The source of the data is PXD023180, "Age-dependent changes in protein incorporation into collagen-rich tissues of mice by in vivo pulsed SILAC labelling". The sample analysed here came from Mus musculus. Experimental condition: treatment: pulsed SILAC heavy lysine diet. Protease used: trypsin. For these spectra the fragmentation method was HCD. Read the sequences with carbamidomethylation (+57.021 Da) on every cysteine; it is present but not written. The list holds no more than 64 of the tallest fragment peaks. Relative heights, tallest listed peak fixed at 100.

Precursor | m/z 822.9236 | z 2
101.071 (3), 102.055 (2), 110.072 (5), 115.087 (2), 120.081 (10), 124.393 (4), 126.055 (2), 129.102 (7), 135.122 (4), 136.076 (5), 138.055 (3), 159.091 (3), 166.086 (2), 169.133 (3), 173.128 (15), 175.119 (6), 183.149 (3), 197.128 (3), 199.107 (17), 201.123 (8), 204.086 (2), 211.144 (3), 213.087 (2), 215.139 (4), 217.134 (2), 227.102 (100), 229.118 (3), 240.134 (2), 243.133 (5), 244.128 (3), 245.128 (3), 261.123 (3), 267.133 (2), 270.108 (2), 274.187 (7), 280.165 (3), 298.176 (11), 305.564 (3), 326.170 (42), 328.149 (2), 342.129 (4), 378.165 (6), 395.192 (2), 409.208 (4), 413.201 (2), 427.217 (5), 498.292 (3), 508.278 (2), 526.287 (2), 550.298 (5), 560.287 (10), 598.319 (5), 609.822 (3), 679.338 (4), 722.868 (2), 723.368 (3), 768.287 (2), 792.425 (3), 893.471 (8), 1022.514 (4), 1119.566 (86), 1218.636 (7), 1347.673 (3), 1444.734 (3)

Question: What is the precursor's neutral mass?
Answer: 1643.833 Da [(m/z − 1.00728) × 2].

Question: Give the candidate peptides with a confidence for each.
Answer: SLPEVPETIEFEVR
Est. probability: 99%

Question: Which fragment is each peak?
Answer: y1 175.119, y2 274.187, y4 550.298, y5 679.338, y6 792.425, y7 893.471, y8 1022.514, y9 1119.566, y9++ 560.287, y10 1218.636, y10++ 609.822, y11 1347.673, y12 1444.734, y12++ 722.868, b2 201.123, b3 298.176, b4 427.217, b5 526.287, b3-H2O 280.165, b4-H2O 409.208, b5-H2O 508.278, a2 173.128, a5 498.292, internal VP-CO 169.133, internal LP-CO 183.149, internal VP 197.128, internal PE-CO 199.107, internal LP 211.144, internal TI 215.139, internal PE 227.102, internal EV 229.118, internal IE 243.133, internal PEV 326.170, internal PET 328.149, imm. E 102.055, imm. F 120.081, y12++ isotope 723.368

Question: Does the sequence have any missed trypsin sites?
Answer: Missed cleavages: none.

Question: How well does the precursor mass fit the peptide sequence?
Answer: Since the calculated m/z is 822.9276, the error works out to -4.9 ppm.

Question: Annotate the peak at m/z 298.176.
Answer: Ion b3 is the peak at m/z 298.176: the first 3 residues (SLP), charge 1+.